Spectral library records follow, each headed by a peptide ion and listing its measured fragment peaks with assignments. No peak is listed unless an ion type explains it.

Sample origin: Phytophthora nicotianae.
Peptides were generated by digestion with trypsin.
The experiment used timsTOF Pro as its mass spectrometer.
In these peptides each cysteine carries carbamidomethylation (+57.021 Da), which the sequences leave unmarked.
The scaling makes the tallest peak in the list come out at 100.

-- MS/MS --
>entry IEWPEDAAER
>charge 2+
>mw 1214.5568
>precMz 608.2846
| m/z (Th) | Int. | ion |
| ---: | ---: | ---: |
| 243.134 | 2 | b2 |
| 429.217 | 8 | b3 |
| 446.243 | 3 | y4 |
| 478.713 | 10 | y8-NH3²⁺ |
| 561.265 | 7 | y5 |
| 690.312 | 7 | y6 |
| 787.361 | 100 | y7 |
| 973.442 | 47 | y8 |
| 1084.479 | 4 | y9-H2O |
| 1102.478 | 8 | y9 |
Assignment confidence: 99%

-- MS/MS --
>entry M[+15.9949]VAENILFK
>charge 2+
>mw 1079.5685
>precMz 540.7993
| m/z (Th) | Int. | ion |
| ---: | ---: | ---: |
| 294.182 | 5 | y2 |
| 407.271 | 3 | y3 |
| 520.358 | 9 | y4 |
| 634.390 | 16 | y5 |
| 674.316 | 7 | b6 |
| 745.427 | 5 | y6-H2O |
| 763.437 | 18 | y6 |
| 834.477 | 100 | y7 |
| 933.532 | 9 | y8 |
Assignment confidence: 90%

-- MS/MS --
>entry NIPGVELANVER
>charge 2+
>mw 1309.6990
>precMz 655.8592
| m/z (Th) | Int. | ion |
| ---: | ---: | ---: |
| 496.277 | 1 | internal-PGVEL |
| 588.311 | 5 | y5 |
| 701.394 | 3 | y6 |
| 812.423 | 1 | y7-H2O |
| 830.438 | 13 | y7 |
| 986.527 | 5 | y9 |
| 1066.561 | 3 | y10-NH3 |
| 1083.577 | 100 | y10 |
Assignment confidence: 99%